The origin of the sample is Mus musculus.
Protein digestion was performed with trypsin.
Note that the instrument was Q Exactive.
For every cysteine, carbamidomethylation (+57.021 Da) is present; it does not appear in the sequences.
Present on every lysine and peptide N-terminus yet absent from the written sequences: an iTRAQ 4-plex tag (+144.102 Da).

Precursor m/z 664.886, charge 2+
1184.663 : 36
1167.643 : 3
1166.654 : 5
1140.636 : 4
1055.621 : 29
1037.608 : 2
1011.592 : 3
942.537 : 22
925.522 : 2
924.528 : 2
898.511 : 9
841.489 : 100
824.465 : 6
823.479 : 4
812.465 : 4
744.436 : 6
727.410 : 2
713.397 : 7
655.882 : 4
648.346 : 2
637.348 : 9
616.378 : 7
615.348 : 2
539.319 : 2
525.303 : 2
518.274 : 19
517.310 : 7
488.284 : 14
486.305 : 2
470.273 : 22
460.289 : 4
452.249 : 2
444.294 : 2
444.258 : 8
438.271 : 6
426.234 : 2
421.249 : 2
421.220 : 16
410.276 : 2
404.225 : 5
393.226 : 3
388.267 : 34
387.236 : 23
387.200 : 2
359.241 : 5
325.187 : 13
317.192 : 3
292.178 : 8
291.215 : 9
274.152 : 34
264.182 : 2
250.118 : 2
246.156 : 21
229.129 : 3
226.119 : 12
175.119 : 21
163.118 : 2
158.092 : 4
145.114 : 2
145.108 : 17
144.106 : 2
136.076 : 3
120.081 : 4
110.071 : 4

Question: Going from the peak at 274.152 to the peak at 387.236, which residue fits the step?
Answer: The distance between the peaks is 113.084, which fits the residue mass of leucine or isoleucine (L/I), 113.084.

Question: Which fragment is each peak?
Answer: 145.108 = cleaved tag, 158.092 = y1-NH3, 175.119 = y1, 226.119 = internal-PQ, 229.129 = y2-NH3, 246.156 = y2, 274.152 = b1, 317.192 = y3, 325.187 = internal-PQV, 359.241 = a2, 387.200 = y4-NH3, 387.236 = b2, 404.225 = y4, 421.249 = y8 2+, 426.234 = internal-TPQV, 438.271 = internal-PQVI, 460.289 = a3, 470.273 = b3-H2O, 488.284 = b3, 517.310 = y5, 525.303 = internal-PQVIS, 616.378 = y6, 655.882 = prec-H2O 2+, 713.397 = b5, 727.410 = y7-NH3, 744.436 = y7, 812.465 = b6, 823.479 = y8-H2O, 824.465 = y8-NH3, 841.489 = y8, 924.528 = y9-H2O, 942.537 = y9, 1037.608 = y10-H2O, 1055.621 = y10

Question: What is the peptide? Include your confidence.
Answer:
* ELTPQVISAAR (prob. 0.99)

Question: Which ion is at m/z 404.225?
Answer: Identity of m/z 404.225: y4 - the last 4 residues (SAAR), charge 1+.

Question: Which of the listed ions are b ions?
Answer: b1, b2, b3, b5 and b6.